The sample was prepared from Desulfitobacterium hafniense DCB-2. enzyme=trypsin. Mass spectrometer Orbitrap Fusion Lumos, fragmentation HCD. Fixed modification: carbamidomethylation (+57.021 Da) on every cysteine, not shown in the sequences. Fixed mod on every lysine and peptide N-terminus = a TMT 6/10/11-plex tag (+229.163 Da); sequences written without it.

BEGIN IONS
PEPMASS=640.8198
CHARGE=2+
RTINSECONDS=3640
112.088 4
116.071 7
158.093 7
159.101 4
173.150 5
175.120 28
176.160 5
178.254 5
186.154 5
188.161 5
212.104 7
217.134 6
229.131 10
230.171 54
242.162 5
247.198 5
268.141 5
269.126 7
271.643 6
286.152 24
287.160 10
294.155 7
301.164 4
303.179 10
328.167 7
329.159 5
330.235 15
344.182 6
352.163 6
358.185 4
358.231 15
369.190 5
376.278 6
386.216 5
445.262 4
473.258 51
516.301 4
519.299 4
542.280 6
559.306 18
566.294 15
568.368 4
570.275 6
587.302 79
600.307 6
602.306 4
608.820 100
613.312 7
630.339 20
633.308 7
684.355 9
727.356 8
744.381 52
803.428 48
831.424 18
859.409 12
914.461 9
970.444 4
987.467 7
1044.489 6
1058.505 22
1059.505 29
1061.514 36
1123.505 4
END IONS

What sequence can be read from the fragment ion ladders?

In neutral form, the 2+ precursor at m/z 640.8198 has a mass of 1279.625 Da.

Reading from the N-terminal end, the b series starts at a proton (1.007):
b1 358.231: +357.224 = Q with the terminal +229.16
b2 473.258: +115.027 = D
b3 587.302: +114.044 = N
b4 684.355: +97.053 = P
b5 831.424: +147.069 = F
The gap from the last b ion to the whole peptide (MH+, less water) is 431.20, which corresponds to an unresolved gap

Partial sequence: QDNPF<431.20>.

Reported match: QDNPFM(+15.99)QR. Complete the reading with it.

The gap of 431.20 is M(+15.99)QR, calculated 431.195.
Peptide mass: 1279.618 Da (calculated).

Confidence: 0.99
Explained peaks:
112.088	immonium R-NH3
158.093	y1-NH3+
175.120	y1+
230.171	cleaved tag
286.152	y2-NH3+
303.179	y2+
330.235	a1+
358.231	b1+
386.216	y3-CH4SO+
445.262	a2+
473.258	b2+
559.306	a3+
570.275	b3-NH3+
587.302	b3+
608.820	precursor-CH4SO++
630.339	y5-CH4SO+
684.355	b4+
744.381	y6-CH4SO+
803.428	a5+
831.424	b5+
859.409	y7-CH4SO+
914.461	b6-CH4SO+